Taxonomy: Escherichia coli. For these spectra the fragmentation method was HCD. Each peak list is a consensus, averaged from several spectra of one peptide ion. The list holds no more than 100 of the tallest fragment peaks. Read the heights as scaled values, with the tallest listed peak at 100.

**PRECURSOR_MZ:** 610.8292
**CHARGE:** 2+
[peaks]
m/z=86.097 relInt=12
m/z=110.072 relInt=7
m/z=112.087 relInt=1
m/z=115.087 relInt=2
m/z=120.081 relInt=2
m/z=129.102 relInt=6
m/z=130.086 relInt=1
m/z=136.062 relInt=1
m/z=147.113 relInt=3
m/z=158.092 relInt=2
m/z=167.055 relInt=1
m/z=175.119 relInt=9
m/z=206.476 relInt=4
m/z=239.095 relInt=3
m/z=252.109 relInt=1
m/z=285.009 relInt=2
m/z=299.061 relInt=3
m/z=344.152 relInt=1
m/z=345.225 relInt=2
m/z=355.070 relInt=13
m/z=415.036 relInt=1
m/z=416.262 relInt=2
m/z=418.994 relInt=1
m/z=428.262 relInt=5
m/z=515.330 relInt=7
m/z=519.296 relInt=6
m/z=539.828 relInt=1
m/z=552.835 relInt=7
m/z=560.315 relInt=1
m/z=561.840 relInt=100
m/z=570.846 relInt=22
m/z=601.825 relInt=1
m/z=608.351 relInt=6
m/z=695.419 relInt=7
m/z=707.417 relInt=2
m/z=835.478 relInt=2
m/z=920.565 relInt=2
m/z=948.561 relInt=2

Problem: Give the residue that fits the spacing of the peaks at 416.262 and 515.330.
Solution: A difference of 99.068 is observed; it matches valine (V), residue mass 99.068.

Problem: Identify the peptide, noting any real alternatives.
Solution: IGTRPT[Phospho]VAGIR
Assignment confidence: confident

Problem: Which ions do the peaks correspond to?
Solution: 175.119 y1 | 345.225 y3 | 416.262 y4 | 515.330 y5 | 428.262 b4 | 158.092 y1-NH3 | 695.419 y7-H3PO4 | 608.351 b6-H3PO4 | 707.417 b7-H3PO4 | 835.478 b9-H3PO4 | 948.561 b10-H3PO4 | 561.840 parent-H3PO4²⁺ | 601.825 parent-H2O²⁺ | 86.097 imm. L/I | 112.087 imm. R-NH3

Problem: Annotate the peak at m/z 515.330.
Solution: The peak at m/z 515.330 is assigned to y5, which represents the last 5 residues (VAGIR), charge 1+.

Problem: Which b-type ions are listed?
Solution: b4.

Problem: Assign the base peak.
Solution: At m/z 561.840: parent-H3PO4²⁺, corresponding to the whole peptide after loss of phosphoric acid.